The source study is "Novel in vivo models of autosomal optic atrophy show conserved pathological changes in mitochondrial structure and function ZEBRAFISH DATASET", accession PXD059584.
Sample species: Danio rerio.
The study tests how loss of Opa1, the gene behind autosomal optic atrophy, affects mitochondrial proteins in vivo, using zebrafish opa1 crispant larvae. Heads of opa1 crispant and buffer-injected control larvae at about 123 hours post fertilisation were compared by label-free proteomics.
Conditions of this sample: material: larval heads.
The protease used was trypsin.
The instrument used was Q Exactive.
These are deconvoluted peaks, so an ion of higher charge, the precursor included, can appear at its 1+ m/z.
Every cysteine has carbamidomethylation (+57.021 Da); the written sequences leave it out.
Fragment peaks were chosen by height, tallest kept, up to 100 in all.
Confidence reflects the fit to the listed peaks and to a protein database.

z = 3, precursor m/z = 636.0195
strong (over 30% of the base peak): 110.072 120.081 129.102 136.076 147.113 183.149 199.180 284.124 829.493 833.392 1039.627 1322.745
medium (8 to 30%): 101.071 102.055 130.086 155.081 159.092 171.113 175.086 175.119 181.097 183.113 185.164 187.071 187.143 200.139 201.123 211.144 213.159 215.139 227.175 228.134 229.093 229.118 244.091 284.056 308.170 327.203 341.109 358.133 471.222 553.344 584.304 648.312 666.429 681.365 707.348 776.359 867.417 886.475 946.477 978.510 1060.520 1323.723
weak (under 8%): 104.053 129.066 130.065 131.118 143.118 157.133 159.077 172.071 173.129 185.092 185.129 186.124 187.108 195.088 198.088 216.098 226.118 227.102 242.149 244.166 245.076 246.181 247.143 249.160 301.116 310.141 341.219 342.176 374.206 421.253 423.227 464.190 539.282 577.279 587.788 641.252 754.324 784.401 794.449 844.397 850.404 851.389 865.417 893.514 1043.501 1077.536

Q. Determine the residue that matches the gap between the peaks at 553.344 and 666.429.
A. The residue matching the gap of 113.085 is leucine or isoleucine (L/I), residue mass 113.084.

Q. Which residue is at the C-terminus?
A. Lysine [K].

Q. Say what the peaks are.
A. {"147.11": "y1 +K", "246.18": "y2 +V", "553.34": "y5 +GHI", "666.43": "y6 +I", "829.49": "y7 +Y", "1039.63": "y9 +PI", "1322.75": "y12 +PGE", "227.18": "b2 +IL", "341.22": "b4 +GG", "584.30": "b6 +NE", "867.42": "b9 +PGE", "129.10": "y1-H2O", "130.09": "y1-NH3", "1060.52": "b11-NH3", "199.18": "a2", "143.12": "internal-LG-CO", "155.08": "internal-PG", "159.08": "internal-GE-CO", "171.11": "internal-LG", "172.07": "internal-GN", "183.15": "internal-PI-CO", "185.16": "internal-IV-CO", "187.07": "internal-GE", "195.09": "internal-GH", "211.14": "internal-PI", "213.16": "internal-IV", "216.10": "internal-NE-CO", "227.10": "internal-EP", "228.13": "internal-LGG", "229.09": "internal-GGN", "244.09": "internal-NE", "284.12": "internal-EPG", "301.12": "internal-GNE", "308.17": "internal-IGH", "342.18": "internal-LGGN", "358.13": "internal-GGNE", "374.21": "internal-PIY", "421.25": "internal-IGHI", "102.06": "imm E", "110.07": "imm H", "136.08": "imm Y"}

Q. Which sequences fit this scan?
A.
  ILGGNEPGEPIYIGHIVK, almost certain

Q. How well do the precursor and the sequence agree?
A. The theoretical value, m/z 636.0193, yields a relative error of +0.4 ppm.

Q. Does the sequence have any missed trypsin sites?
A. Count: 0.